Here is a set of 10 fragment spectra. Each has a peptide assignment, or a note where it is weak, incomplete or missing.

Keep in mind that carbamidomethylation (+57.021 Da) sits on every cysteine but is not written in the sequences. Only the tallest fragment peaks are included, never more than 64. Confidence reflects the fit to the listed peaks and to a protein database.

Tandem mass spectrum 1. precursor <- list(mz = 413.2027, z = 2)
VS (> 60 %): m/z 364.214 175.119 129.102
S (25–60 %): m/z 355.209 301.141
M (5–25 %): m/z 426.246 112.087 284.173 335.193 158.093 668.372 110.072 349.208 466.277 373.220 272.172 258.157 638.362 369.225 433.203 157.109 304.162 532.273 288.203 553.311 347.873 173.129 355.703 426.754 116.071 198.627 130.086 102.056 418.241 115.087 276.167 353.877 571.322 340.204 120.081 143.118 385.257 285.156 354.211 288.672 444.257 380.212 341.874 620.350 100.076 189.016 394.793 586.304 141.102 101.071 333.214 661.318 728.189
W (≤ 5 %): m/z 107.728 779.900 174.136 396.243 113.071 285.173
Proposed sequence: no peptide assigned
Precursor neutral mass: 824.391 Da

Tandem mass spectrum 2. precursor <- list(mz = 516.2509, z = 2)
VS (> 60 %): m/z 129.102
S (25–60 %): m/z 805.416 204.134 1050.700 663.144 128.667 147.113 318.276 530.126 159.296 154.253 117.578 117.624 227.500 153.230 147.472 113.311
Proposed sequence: not identified
Precursor neutral mass: 1030.487 Da

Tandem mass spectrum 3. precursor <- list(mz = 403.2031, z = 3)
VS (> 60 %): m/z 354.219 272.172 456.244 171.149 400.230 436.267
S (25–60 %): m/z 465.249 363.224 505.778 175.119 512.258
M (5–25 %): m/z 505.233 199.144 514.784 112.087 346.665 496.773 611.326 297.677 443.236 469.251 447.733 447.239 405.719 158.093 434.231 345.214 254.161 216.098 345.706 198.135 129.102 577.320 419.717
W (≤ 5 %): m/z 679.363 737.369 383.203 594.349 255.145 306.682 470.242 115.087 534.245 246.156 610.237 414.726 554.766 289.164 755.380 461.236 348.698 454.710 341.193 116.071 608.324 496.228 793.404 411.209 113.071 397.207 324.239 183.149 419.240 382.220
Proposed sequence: VVTNARS[Phospho]PGAR
Match confidence: secure, 98%
Molecular formula: C46H83N18O18P
Monoisotopic mass: 1206.5870 Da
Precursor neutral mass: 1206.587 Da
Residues the ladder does not order: N4-S7, P8-G9
Identified fragments: y(1) = 175.119 | y(2) = 246.156 | y(4) = 400.230 | y(8)++ = 454.710 | y(9)++ = 505.233 | y(10)++ = 554.766 | b(2) = 199.144 | y(1)-NH3 = 158.093 | y(4)-H2O = 382.220 | y(4)-NH3 = 383.203 | y(5)-H3PO4 = 469.251 | y(7)-H3PO4++ = 348.698 | y(8)-H3PO4++ = 405.719 | y(9)-H3PO4++ = 456.244 | y(9)-H2O++ = 496.228 | y(10)-H3PO4++ = 505.778 | a(2) = 171.149 | internal TNAR = 443.236 | imm. R-NH3 = 112.087

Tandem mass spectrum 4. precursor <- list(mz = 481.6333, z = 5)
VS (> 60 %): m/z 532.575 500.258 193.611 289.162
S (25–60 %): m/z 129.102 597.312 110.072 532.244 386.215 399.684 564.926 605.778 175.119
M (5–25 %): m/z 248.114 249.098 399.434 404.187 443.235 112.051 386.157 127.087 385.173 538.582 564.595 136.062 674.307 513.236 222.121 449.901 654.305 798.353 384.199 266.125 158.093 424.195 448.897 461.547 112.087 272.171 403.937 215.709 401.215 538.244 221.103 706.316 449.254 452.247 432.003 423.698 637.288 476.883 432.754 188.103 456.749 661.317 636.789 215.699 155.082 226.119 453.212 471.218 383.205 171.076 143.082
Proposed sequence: unassigned
Precursor neutral mass: 2403.130 Da

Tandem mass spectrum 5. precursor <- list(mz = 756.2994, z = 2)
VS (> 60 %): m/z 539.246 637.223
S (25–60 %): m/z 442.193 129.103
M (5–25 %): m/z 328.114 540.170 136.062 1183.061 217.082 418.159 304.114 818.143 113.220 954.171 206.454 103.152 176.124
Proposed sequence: not identified
Precursor neutral mass: 1510.584 Da

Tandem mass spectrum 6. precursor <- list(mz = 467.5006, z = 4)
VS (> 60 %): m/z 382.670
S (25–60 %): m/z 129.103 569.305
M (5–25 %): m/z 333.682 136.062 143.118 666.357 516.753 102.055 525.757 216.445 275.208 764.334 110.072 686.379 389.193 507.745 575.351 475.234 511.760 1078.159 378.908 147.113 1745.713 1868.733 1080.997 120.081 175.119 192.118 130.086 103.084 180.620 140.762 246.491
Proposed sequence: no peptide assigned
Precursor neutral mass: 1865.973 Da

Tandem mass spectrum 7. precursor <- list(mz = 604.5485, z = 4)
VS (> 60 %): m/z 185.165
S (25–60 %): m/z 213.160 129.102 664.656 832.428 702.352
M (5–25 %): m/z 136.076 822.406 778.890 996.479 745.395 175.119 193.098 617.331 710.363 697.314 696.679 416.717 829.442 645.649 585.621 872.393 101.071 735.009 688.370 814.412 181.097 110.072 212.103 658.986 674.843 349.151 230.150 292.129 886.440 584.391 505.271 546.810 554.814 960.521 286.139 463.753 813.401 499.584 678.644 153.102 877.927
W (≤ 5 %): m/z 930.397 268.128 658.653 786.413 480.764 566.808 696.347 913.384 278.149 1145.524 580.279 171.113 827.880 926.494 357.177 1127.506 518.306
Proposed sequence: IVIGYQSHADTATKSGST[Phospho]TKNR
Match confidence: uncertain, 50%
Other candidates: IVIGYQSHADTATKSGS[Phospho]TTKNR (uncertain, 40%); IVIGYQSHADTATKSGSTT[Phospho]KNR (outside chance, 5%)
Precursor neutral mass: 2414.165 Da
Identified fragments, taking the likeliest candidate: y(1) = 175.119 | y(4) = 518.306 | y(8) = 930.397 | y(10)++ = 580.279 | y(15)++ = 827.880 | y(19)+++ = 697.314 | y(20)+++ = 735.009 | b(2) = 213.160 | y(6)-H3PO4 = 688.370 | y(7)-H3PO4 = 745.395 | y(8)-H3PO4 = 832.428 | y(8)-NH3 = 913.384 | y(8)-H3PO4++ = 416.717 | y(9)-H3PO4 = 960.521 | y(9)-H3PO4++ = 480.764 | y(11)-H3PO4++ = 566.808 | y(12)-H3PO4++ = 617.331 | y(13)-H3PO4++ = 674.843 | y(14)-H3PO4++ = 710.363 | y(15)-H3PO4++ = 778.890 | y(16)-H3PO4++ = 822.406 | y(17)-H3PO4++ = 886.440 | y(19)-H3PO4++ = 996.479 | a(2) = 185.165 | internal IG = 171.113 | internal TK = 230.150 | internal YQ = 292.129 | internal GYQ = 349.151 | imm. Q = 101.071 | imm. H = 110.072 | imm. Y = 136.076

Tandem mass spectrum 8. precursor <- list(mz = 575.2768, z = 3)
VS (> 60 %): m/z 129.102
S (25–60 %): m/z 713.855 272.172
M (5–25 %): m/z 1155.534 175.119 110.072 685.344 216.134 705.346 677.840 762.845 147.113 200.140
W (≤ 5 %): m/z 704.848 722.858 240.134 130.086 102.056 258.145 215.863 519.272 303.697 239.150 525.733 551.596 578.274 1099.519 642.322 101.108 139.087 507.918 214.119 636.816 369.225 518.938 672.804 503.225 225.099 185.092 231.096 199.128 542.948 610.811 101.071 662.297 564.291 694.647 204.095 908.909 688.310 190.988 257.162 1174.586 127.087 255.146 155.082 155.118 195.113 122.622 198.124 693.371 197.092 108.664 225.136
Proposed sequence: not identified
Precursor neutral mass: 1722.809 Da

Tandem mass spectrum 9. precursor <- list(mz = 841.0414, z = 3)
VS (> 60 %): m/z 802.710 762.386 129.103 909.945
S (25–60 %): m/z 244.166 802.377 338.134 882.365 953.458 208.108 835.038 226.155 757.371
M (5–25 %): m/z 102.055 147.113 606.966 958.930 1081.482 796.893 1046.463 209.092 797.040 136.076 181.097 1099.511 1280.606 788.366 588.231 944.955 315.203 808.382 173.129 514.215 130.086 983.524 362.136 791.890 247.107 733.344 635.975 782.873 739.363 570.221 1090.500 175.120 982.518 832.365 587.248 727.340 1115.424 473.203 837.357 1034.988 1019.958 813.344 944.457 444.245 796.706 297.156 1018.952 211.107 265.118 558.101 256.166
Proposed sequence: QPEYSPES[Phospho]PRCQPKPSEEAPK
Match confidence: secure, 99%
Molecular formula: C104H162N29O40PS
Monoisotopic mass: 2520.0992 Da
Precursor neutral mass: 2520.102 Da
Residues the ladder does not order: Q1-S5, P6-S8, P9-Q12, P13-K14, P15-E17
Identified fragments: y(1) = 147.113 | y(2) = 244.166 | y(3) = 315.203 | y(4) = 444.245 | y(7) = 757.371 | y(9) = 982.518 | y(13)++ = 762.386 | y(16)++ = 958.930 | y(1)-H2O = 129.103 | y(1)-NH3 = 130.086 | y(2)-H2O = 226.155 | y(7)-H2O = 739.363 | y(14)-H3PO4++ = 796.893 | y(16)-H3PO4++ = 909.945 | y(17)-H3PO4++ = 953.458 | y(18)-H3PO4++ = 1034.988 | y(19)-H3PO4++ = 1099.511 | b(2)-H2O = 208.108 | b(2)-NH3 = 209.092 | b(3)-NH3 = 338.134 | b(5)-H2O = 587.248 | b(5)-NH3 = 588.231 | b(7)-H2O = 813.344 | precursor-H3PO4+++ = 808.382 | precursor-H2O+++ = 835.038 | internal PSEEA = 514.215 | imm. E = 102.055 | imm. Y = 136.076 | y(9) M+1 = 983.524

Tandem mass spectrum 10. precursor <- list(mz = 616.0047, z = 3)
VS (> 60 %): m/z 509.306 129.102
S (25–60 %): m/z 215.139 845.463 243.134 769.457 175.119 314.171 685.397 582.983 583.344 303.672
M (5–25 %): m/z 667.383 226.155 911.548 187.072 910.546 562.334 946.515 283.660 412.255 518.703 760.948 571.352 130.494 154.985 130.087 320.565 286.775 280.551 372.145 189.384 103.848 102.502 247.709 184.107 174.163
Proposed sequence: unassigned
Precursor neutral mass: 1844.992 Da

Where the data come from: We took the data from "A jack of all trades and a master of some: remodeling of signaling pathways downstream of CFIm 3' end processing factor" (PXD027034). The sample material stems from Homo sapiens. MS instrument: Q Exactive HF.